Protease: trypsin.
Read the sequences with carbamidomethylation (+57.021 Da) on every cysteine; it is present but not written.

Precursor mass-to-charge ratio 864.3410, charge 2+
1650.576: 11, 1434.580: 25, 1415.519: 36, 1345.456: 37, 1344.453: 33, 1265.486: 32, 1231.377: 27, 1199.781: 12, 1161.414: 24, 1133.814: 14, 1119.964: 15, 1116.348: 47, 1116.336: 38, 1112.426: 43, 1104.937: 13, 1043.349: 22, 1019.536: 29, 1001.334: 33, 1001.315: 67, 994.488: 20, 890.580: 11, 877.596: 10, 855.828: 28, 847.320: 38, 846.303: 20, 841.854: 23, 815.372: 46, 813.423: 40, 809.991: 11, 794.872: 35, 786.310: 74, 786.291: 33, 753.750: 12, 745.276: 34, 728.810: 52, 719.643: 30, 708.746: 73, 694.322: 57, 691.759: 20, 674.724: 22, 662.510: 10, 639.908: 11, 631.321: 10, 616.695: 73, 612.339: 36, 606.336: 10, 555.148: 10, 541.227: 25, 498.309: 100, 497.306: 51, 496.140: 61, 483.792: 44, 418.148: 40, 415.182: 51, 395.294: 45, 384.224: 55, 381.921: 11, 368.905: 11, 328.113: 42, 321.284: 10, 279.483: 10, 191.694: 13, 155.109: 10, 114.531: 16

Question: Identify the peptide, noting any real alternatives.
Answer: GVGVALDDPY(+79.97)ENY(+79.97)R (prob. 99%)

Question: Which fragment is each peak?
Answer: 418.15 y2, 1001.32 y6, 1116.35 y7, 1231.38 y8, 1344.45 y9, 1415.52 y10, 786.29 y12++, 384.22 b5, 497.31 b6, 612.34 b7, 855.83 parent-NH3++, 328.11 internal DDP, 415.18 internal ALDD, 1345.46 y9 13C

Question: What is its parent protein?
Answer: Calcium homeostasis endoplasmic reticulum protein (CHERP, Q8IWX8), residues 885 to 898.

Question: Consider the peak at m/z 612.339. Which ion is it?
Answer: Peak at m/z 612.339, assigned b7: the first 7 residues (GVGVALD), charge 1+.

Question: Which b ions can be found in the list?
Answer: b5, b6 and b7.